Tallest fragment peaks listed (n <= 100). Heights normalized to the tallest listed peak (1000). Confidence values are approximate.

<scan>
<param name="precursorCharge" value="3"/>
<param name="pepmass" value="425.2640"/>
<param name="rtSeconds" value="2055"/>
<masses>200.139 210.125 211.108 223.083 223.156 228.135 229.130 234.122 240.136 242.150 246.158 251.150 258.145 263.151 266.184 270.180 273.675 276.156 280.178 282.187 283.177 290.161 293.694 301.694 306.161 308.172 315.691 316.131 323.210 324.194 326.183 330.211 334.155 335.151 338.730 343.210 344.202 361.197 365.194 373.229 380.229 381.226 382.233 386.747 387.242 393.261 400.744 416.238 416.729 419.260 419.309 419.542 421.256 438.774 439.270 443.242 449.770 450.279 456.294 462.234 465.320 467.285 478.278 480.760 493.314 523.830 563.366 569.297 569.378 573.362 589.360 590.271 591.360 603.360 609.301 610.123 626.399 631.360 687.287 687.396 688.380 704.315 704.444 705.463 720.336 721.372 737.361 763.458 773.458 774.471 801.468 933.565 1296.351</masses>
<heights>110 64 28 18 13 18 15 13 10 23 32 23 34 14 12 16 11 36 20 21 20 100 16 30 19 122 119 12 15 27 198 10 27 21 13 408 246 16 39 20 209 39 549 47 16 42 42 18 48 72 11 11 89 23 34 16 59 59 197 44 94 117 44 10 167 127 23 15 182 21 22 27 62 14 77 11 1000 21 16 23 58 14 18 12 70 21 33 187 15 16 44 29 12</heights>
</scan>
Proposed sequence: QVLGIHGLLPAR [firm]
Chemical formula: C58H100N18O14 | Calculated monoisotopic mass: 1272.7666 Da | Precursor mass error: +2.8 ppm | Intensity explained: 75% | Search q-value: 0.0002 | Protein: Malic enzyme (LOC113518815, A0A6J1WUN0) | Protein positions: 111-122
Annotation: y6 626.399, y7²⁺ 382.233, y3 343.210, b7-H2O²⁺ 344.202, b4-H2O 380.229, y3-NH3 326.183, y4 456.294, y7 763.458, y5 569.378, b5-H2O 493.314, y10²⁺ 523.830, int GIH 308.172, b6-H2O²⁺ 315.691, y9²⁺ 467.285, a2 200.139, int LGIH 421.256, p-H2O³⁺ 419.260, b2-H2O 210.125, b7-NH3 688.380, b8-NH3 801.468, b8-H2O²⁺ 400.744, int GIHG 365.194, y4-NH3 439.270, y2 246.158, y9 933.565, b2-NH3 211.108, b3-NH3 324.194, y8²⁺ 438.774, b7-H2O 687.396, int IH 251.150, b6-NH3 631.360, y11²⁺ 573.362, b2 228.135, int VLG 270.180, y2-NH3 229.130, b3-H2O 323.210, int IH-CO 223.156

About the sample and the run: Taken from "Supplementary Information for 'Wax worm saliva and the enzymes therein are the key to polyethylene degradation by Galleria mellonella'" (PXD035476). Species of origin: Galleria mellonella. Recorded for this sample: material: saliva; time: larva; medium: beeswax. Enzymatic digestion was performed using trypsin. The experiment used Q Exactive HF as its mass spectrometer.